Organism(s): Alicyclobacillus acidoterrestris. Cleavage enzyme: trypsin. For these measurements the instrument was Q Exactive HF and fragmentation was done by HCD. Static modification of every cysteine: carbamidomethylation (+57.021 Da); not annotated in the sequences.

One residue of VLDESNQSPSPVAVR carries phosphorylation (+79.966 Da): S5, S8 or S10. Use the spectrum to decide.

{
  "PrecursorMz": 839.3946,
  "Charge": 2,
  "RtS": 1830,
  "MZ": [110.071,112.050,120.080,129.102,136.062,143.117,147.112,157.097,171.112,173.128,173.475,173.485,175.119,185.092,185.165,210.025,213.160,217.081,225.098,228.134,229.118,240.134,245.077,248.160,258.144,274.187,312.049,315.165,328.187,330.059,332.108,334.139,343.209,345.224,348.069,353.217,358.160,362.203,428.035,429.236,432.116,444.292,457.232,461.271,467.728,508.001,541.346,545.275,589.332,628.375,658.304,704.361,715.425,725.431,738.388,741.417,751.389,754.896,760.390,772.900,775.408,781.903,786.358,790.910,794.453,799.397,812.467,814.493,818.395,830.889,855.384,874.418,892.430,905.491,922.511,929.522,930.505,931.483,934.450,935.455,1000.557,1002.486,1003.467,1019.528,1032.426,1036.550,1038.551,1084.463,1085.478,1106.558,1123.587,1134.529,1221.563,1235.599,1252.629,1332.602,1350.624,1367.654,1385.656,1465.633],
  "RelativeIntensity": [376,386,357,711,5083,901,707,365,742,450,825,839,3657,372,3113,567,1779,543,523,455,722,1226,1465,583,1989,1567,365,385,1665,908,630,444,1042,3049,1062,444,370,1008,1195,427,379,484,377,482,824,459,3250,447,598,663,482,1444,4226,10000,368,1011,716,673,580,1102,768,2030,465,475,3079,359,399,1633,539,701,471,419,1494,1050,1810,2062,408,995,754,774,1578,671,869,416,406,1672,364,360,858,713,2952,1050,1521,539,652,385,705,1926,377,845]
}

Site: S8. Peptide: VLDESNQS(ph)PSPVAVR. Agreement with y6 at 628.375 and y7 at 725.431 is found for S8 but not for S10. b6 at 658.304, y8 at 892.430 and y10 at 1134.529 can be explained by S8 but not by S5.

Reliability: 0.99
What each peak is: 175.119 y1, 274.187 y2, 345.224 y3, 444.292 y4, 541.346 y5, 628.375 y6, 725.431 y7, 892.430 y8, 1134.529 y10, 1221.563 y11, 1465.633 y13, 213.160 b2, 328.187 b3, 457.232 b4, 658.304 b6, 786.358 b7, 794.453 y8-H3PO4, 874.418 y8-H2O, 922.511 y9-H3PO4, 1003.467 y9-NH3, 1036.550 y10-H3PO4, 1123.587 y11-H3PO4, 1252.629 y12-H3PO4, 1332.602 y12-H2O, 1367.654 y13-H3PO4, 855.384 b8-H3PO4, 1235.599 b12-H3PO4, 185.165 a2, 429.236 a4, 830.889 precursor-NH3++, 143.117 int VA-CO, 157.097 int PS-CO, 171.112 int VA, 185.092 int PS, 217.081 int ES, 229.118 int LD, 245.077 int DE, 332.108 int DES, 358.160 int LDE